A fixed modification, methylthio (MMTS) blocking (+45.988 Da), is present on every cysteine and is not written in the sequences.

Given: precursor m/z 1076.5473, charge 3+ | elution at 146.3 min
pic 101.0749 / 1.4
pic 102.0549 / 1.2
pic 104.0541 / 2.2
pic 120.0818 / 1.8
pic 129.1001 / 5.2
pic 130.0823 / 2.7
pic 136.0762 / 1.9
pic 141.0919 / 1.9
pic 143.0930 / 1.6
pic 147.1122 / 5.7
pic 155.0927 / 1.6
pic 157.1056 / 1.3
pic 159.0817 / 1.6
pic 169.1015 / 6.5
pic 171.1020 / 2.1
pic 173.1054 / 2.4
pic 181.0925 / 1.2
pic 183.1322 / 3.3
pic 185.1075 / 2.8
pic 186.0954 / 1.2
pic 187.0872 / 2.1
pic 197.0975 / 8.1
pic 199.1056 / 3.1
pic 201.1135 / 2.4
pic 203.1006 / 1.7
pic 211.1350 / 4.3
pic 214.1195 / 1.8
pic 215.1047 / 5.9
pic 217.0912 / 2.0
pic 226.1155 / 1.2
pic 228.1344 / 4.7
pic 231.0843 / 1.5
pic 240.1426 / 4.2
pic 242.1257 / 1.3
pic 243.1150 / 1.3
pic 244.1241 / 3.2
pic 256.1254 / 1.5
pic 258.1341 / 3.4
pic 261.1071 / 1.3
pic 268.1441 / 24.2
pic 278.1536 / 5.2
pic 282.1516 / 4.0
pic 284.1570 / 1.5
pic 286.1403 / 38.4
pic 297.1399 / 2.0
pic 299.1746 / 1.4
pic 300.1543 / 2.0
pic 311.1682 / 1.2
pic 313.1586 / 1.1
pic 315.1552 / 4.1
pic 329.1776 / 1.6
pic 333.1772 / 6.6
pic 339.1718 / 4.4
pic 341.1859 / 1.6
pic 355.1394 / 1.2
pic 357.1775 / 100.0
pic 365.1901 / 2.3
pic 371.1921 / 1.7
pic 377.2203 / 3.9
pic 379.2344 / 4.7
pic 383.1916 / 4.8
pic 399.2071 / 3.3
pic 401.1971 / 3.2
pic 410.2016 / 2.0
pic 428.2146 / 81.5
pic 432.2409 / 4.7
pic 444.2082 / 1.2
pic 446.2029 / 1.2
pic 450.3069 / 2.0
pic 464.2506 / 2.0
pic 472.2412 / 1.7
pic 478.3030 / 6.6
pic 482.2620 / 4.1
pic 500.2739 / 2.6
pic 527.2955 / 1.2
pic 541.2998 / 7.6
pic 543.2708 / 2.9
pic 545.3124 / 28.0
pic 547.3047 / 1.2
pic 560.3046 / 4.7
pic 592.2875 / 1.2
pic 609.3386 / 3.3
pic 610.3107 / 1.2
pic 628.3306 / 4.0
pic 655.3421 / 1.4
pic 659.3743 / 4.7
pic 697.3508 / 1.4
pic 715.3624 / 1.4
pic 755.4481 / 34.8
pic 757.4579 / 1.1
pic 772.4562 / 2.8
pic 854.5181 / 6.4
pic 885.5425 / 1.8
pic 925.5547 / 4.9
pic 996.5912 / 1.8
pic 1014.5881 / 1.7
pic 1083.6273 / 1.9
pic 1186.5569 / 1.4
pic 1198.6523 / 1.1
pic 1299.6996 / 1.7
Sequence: (+42.01)-ATAAAIPTTTVQSLENDMATDSAAVPLPAVMK
Confidence in the match: 99%
Could also be: none found
Molecular formula: C138H231N35O49S2; Monoisotopic mass: 3226.6101 Da; Cleavages seen: 16 of 31; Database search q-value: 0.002; Species: Solanum tuberosum
Peak assignments: 102.0549 [Imm-E], 104.0541 [Imm-M], 147.1122 [y1], 214.1195 [int AAA], 215.1047 [b2], 278.1536 [y2], 286.1403 [b3], 300.1543 [int PTT], 357.1775 [b4], 377.2203 [y3], 379.2344 [int PLPA], 399.2071 [int PAVM], 410.2016 [b5-18], 428.2146 [b5], 444.2082 [int SLEN], 478.3030 [int PLPAV], 500.2739 [int PTTTV], 541.2998 [b6], 545.3124 [y5], 628.3306 [int PTTTVQ], 755.4481 [y7], 854.5181 [y8], 925.5547 [y9], 996.5912 [y10], 1083.6273 [y11], 1198.6523 [y12], 1299.6996 [y13]
Likely also present: VQENALTGTTTEMDDASEANMELLVQVGEK [z=3] - 228.1344 [b2], 333.1772 [y3], 560.3046 [y5], 655.3421 [b6], 659.3743 [y6], 772.4562 [y7], 885.5425 [y8], 1014.5881 [y9]

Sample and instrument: Biological source: Solanum tuberosum. Sample details: material: tuber tissue. Cleavage enzyme: trypsin. Run on Q Exactive.